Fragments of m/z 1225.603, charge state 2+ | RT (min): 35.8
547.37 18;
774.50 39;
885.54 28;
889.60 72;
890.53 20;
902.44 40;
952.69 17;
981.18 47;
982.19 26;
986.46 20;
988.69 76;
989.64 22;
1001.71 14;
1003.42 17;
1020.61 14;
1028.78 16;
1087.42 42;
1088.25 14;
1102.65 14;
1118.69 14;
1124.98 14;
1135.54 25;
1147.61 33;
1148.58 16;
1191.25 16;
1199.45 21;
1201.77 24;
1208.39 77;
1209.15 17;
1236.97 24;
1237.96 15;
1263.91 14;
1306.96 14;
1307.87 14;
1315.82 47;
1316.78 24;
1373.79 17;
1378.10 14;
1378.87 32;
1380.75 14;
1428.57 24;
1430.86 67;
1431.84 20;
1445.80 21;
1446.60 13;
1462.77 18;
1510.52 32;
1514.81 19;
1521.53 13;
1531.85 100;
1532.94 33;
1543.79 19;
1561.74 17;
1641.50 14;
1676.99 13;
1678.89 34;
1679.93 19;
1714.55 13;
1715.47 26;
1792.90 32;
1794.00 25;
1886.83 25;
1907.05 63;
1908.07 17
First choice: GVNC[Carbamidomethyl]INNFTDNNVVDNLSTVLK
Estimated probability: 99%
Other contenders: none close
Modified residues: carbamidomethylation on C4
Calculated monoisotopic mass: 2449.1907 Da
Intensity explained: 58%
Backbone bonds with an ion: 12 of 21
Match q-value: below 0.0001
Observed mass: 2449.191 Da
Residues whose order the peaks leave open: G1-V2, N3-I5, N12-V13, N16-L17, S18-K22
Interpreted peaks:
547.37 18 [y5];
774.50 39 [y7];
885.54 28 [?];
889.60 72 [y8];
890.53 20 [y8 13C];
902.44 40 [b8-NH3];
952.69 17 [?];
981.18 47 [?];
982.19 26 [?];
986.46 20 [?];
988.69 76 [y9];
989.64 22 [y9 13C];
1001.71 14 [y18-H2O²⁺];
1003.42 17 [b9-NH3];
1020.61 14 [b9];
1028.78 16 [?];
1087.42 42 [?];
1088.25 14 [?];
1102.65 14 [?];
1118.69 14 [?];
1124.98 14 [?];
1135.54 25 [b10];
1147.61 33 [y20²⁺];
1148.58 16 [?];
1191.25 16 [?];
1199.45 21 [?];
1201.77 24 [y11];
1208.39 77 [?];
1209.15 17 [?];
1236.97 24 [?];
1237.96 15 [?];
1263.91 14 [?];
1306.96 14 [?];
1307.87 14 [?];
1315.82 47 [y12];
1316.78 24 [y12 13C];
1373.79 17 [?];
1378.10 14 [?];
1378.87 32 [?];
1380.75 14 [?];
1428.57 24 [?];
1430.86 67 [y13];
1431.84 20 [y13 13C];
1445.80 21 [?];
1446.60 13 [?];
1462.77 18 [b13];
1510.52 32 [?];
1514.81 19 [y14-NH3];
1521.53 13 [?];
1531.85 100 [y14];
1532.94 33 [y14 13C];
1543.79 19 [b14-H2O];
1561.74 17 [b14];
1641.50 14 [?];
1676.99 13 [?];
1678.89 34 [y15];
1679.93 19 [y15 13C];
1714.55 13 [?];
1715.47 26 [?];
1792.90 32 [y16];
1794.00 25 [y16 13C];
1886.83 25 [b17-NH3];
1907.05 63 [y17];
1908.07 17 [y17 13C]

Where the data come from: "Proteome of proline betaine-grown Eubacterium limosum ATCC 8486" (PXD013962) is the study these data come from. The specimen is from Eubacterium limosum. Experimental condition: strain: ATCC 8486; material: cells; medium: defined medium with 50 mM proline betaine; treatment: growth substrate proline betaine. Cleavage enzyme: trypsin. Acquired on Orbitrap Fusion. The fragment scans are low resolution (about ±0.5 m/z).